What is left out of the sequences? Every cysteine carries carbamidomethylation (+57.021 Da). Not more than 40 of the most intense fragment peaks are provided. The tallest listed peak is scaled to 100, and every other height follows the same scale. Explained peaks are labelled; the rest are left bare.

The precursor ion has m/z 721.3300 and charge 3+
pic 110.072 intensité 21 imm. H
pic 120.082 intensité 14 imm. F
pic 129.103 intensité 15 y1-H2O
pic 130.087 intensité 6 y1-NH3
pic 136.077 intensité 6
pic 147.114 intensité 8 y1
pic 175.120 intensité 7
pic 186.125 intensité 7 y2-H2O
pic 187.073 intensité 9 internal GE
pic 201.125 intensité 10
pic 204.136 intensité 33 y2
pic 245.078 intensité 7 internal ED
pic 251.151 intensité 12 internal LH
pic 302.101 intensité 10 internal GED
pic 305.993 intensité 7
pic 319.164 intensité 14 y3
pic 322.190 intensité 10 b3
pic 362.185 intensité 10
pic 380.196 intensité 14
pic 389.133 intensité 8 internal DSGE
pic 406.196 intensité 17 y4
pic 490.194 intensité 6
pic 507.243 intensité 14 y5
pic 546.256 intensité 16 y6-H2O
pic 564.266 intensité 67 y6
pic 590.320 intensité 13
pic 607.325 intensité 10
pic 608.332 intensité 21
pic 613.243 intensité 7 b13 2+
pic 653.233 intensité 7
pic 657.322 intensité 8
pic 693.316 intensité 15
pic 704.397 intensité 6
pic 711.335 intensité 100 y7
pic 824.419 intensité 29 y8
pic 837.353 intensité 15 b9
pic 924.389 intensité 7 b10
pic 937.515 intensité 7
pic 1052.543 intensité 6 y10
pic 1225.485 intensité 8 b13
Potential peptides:
1) ALHNGN[Deamidated]GGDSGEDLLFGTSDGK - low
2) ALHN[Deamidated]GNGGDSGEDLLFGTSDGK - low
Too few site-determining ions to place the modification firmly.
Source protein: BBSome complex member BBS7 (BBS7, Q8IWZ6) | Protein positions: 194-215 | Precursor neutral mass: 2160.968 Da

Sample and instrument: The sample material stems from Homo sapiens. MS2 fragmentation method: HCD.